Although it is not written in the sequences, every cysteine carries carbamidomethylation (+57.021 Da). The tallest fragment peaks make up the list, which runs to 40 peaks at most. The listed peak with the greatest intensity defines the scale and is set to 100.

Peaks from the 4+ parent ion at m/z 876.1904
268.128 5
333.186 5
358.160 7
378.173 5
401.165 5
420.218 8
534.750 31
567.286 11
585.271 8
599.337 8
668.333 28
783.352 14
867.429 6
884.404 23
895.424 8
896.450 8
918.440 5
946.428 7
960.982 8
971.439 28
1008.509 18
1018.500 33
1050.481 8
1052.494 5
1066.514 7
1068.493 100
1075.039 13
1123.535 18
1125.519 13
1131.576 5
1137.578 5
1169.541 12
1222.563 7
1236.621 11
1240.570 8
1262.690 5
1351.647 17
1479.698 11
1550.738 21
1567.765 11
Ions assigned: -
First choice: no confident match
Measured neutral mass: 3500.732 Da

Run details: Biological source: Phaeodactylum tricornutum. Sample details: material: cells. Enzyme used for proteolysis: trypsin. The instrument used was Q Exactive Plus.